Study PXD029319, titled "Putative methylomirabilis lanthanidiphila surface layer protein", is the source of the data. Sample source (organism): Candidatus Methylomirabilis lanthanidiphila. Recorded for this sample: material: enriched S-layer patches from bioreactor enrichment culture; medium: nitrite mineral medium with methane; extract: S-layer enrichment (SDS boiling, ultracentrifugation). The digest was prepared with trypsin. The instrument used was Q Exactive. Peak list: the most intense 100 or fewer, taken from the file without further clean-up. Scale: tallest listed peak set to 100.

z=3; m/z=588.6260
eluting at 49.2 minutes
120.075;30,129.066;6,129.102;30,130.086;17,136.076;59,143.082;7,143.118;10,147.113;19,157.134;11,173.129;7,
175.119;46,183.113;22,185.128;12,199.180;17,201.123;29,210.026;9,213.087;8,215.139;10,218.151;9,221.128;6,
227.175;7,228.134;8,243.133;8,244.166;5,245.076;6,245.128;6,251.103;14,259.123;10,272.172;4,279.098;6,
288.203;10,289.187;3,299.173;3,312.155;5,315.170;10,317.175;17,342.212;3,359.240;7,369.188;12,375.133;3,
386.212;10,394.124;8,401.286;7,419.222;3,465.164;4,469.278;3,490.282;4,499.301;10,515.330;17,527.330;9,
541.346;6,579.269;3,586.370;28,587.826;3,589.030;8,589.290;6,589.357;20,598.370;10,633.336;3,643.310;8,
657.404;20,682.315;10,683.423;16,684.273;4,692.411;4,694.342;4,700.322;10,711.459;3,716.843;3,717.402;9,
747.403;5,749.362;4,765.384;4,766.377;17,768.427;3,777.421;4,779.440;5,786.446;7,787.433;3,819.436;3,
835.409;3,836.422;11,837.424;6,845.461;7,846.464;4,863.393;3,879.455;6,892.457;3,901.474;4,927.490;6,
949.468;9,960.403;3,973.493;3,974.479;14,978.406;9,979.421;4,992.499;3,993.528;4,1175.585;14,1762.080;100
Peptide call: EIREN[+0.9840]GYDEAANLIR - 98%
Formula: C74H118N22O28
Theoretical neutral mass: 1762.8486 Da
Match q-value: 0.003
From protein: Nitric-oxide reductase (MELA_02433, A0A564ZL32)
Neutral mass: 1762.856 Da
Ions assigned: immonium Y at 136.076; y1 at 175.119; a2 at 215.139; b2 at 243.133; y2 at 288.203; ANL internal at 299.173; y3 at 401.286; EN[+0.9840]GY internal at 465.164; y4 at 515.330; y5 at 586.370; b5 at 643.310; y6 at 657.404; b6-H2O at 682.315; b6 at 700.322; y7-H2O at 768.427; y7 at 786.446; b7 at 863.393; y8 at 901.474; b8-H2O at 960.403; b8 at 978.406